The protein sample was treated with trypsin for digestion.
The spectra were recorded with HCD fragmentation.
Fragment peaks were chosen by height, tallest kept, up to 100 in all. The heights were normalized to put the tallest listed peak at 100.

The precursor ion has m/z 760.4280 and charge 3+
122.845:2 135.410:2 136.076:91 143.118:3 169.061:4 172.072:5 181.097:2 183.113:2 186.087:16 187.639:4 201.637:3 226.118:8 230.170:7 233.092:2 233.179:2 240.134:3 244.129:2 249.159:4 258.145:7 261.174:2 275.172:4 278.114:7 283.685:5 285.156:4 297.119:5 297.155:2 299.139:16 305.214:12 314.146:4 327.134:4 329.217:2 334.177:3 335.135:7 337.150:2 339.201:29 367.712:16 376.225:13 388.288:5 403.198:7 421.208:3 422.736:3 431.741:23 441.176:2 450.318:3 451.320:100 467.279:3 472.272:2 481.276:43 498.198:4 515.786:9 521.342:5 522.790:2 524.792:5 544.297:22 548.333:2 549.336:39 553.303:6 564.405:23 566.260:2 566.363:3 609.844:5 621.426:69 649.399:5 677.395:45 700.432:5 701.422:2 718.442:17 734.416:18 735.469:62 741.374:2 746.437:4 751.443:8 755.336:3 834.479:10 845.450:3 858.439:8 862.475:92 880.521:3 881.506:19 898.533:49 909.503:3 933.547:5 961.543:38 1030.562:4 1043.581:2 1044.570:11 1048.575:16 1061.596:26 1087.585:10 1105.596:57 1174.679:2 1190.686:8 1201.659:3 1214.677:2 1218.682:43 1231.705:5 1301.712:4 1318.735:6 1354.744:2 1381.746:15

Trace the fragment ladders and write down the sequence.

A neutral mass of 2278.262 Da follows from the precursor at m/z 760.4280 with charge 3+.

y series, C-terminal end first, starting from the mass of water plus a proton (19.018):
y1 451.320: +432.302 = K(+304.21)
y2 564.405: +113.085 = L/I
y3 621.426: +57.021 = G
y4 735.469: +114.043 = N
y5 898.533: +163.064 = Y
y6 1061.596: +163.063 = Y
y7 1174.679: +113.083 = L/I
y8 1231.705: +57.026 = G
y9 1318.735: +87.030 = S
Whole peptide (MH+) minus the last y ion: 960.53 = a gap, left open

For the b series, read from the N-terminus and start from a proton (1.007):
b2 549.336: +548.329 = a gap, perhaps F + P, or L/I + M, after taking off the terminal +304.21
b3 677.395: +128.059 = Q
b4 734.416: +57.021 = G
b5 862.475: +128.059 = Q
b6 961.543: +99.068 = V
b7 1048.575: +87.032 = S
b8 1105.596: +57.021 = G
b9 1218.682: +113.086 = L/I
b10 1381.746: +163.064 = Y

From these steps alone: <gap 548.329>QGQVSGLYYNGLK[TMTpro]. I and L are not distinguished.

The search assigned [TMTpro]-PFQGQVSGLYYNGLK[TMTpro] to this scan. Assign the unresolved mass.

548.329: [TMTpro]-PF, 548.328 by calculation
Its calculated mass is 2278.261 Da, and the precursor gives 2278.262.

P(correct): 99%
Annotated peaks: immonium Y (136.076), int(NG) (172.072), int(QG) (186.087), int(VSG-H2O) (226.118), int(SGL-H2O) (240.134), int(VSG) (244.129), int(SGL) (258.145), int(YN) (278.114), int(GQV) (285.156), int(YY-CO) (299.139), intact tag (305.214), int(QGQ) (314.146), int(YY) (327.134), int(GLY) (334.177), int(YNG) (335.135), int(SGLY) (421.208), int(YYN) (441.176), y1 (451.320), int(YYNG) (498.198), a2 (521.342), y6-NH3^2+ (522.790), b2 (549.336), y2 (564.405), y3 (621.426), a3 (649.399), b3 (677.395), y4-NH3 (718.442), b4 (734.416), y4 (735.469), a5 (834.479), b5-NH3 (845.450), b5 (862.475), y5-NH3 (881.506), y5 (898.533), a6 (933.547), b6 (961.543), b7-H2O (1030.562), y6-NH3 (1044.570), b7 (1048.575), y6 (1061.596), b8-H2O (1087.585), b8 (1105.596), y7 (1174.679), a9 (1190.686), b9-NH3 (1201.659), y8-NH3 (1214.677), b9 (1218.682), y8 (1231.705), y9-NH3 (1301.712), y9 (1318.735), b10 (1381.746)